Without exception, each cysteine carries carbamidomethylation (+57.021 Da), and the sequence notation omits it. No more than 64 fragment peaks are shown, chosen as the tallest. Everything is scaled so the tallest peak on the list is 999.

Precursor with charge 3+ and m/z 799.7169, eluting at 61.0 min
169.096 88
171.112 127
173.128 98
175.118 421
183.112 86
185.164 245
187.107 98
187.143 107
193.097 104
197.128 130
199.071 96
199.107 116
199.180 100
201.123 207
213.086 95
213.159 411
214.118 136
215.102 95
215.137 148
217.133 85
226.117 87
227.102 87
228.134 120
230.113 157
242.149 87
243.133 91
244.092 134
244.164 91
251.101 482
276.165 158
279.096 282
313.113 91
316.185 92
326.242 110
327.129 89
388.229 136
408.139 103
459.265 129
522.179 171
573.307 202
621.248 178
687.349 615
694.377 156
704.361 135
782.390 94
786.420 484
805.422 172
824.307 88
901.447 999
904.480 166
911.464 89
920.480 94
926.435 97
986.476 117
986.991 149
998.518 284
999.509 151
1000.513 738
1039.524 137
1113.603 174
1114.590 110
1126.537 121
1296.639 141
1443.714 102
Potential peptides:
- DYENVGYLGGSEIVDVNNANVR	very strong
PTMs: none
Explained intensity: 61%
Backbone bonds with an ion: 14 of 21
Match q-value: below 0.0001
Source protein: Photosystem II extrinsic protein U, chloroplastic (psbU, Q84XB6)
Location: 58-79
Species: Phaeodactylum tricornutum
Precursor neutral mass: 2396.129 Da
Residues the ladder does not order: D1-Y2, G6-L8, G9-E12, N20-V21
Identified fragments: 171.112 [internal LG]; 175.118 [y1]; 185.164 [internal IV-CO]; 187.107 [internal VD-CO]; 213.159 [internal IV]; 214.118 [internal NV]; 215.102 [internal VD]; 215.137 [internal EI-CO]; 228.134 [internal LGG]; 243.133 [internal EI]; 244.092 [internal EN]; 251.101 [a2]; 279.096 [b2]; 388.229 [y3]; 408.139 [b3]; 459.265 [y4]; 522.179 [b4]; 573.307 [y5]; 621.248 [b5]; 687.349 [y6]; 786.420 [y7]; 824.307 [b7-NH3]; 901.447 [y8]; 986.991 [y19-NH3++]; 1000.513 [y9]; 1113.603 [y10]; 1443.714 [y14]

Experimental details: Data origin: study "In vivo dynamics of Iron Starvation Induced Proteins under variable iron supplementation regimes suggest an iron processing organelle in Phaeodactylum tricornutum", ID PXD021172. Sample from Phaeodactylum tricornutum. Sample details: material: cells. Enzymatic digestion was performed using trypsin. Spectra from Q Exactive Plus.